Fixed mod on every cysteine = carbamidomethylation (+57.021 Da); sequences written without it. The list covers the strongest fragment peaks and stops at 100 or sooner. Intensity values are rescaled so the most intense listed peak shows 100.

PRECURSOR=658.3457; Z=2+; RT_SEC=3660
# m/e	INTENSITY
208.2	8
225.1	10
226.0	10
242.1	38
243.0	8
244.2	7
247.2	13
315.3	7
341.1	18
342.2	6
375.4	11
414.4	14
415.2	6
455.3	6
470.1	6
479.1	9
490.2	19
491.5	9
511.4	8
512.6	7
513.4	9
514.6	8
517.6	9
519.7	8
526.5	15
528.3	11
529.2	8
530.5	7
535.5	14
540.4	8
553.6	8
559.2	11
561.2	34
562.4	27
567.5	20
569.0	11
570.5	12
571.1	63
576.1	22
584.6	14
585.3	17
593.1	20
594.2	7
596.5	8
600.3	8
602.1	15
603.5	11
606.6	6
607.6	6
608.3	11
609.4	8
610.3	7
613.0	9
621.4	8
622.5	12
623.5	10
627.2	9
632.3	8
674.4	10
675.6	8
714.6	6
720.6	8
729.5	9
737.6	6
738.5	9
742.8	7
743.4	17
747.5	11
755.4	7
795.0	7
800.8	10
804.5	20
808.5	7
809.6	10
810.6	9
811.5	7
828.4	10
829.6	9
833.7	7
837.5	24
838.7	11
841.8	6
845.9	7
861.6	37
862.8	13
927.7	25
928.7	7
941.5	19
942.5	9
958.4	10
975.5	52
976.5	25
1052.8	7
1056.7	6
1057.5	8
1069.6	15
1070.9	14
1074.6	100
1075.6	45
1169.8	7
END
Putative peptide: IQVNGGSVADKVE
P(correct): 0.99
PTMs: none
Error: -0.8 ppm
Bond coverage: 10 of 12
Measured neutral mass: 1314.677 Da
Stretches of unproven order: S7-V8, V12-E13
Peaks accounted for:
m/z 225.1: b2-NH3
m/z 242.1: b2
m/z 247.2: y2
m/z 341.1: b3
m/z 375.4: y3
m/z 455.3: b4
m/z 490.2: y4
m/z 561.2: y5
m/z 602.1: y12 2+
m/z 738.5: b8-NH3
m/z 747.5: y7
m/z 755.4: b8
m/z 804.5: y8
m/z 808.5: b9-H2O
m/z 861.6: y9
m/z 862.8: y9 M+1
m/z 941.5: b10
m/z 942.5: b10 M+1
m/z 975.5: y10
m/z 976.5: y10 M+1
m/z 1056.7: y11-H2O
m/z 1057.5: y11-NH3
m/z 1069.6: b11
m/z 1074.6: y11
m/z 1075.6: y11 M+1

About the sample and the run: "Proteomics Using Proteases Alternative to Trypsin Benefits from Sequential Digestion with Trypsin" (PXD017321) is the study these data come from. Sample species: Schizosaccharomyces pombe OY26. The sample: strain: oy26; material: whole cell lysate; extract: in-gel digest with GluC. The digest was prepared with Glu-C. Acquired on LTQ Orbitrap Elite with CID. Low-resolution MS/MS; allow 0.5 m/z on fragment masses.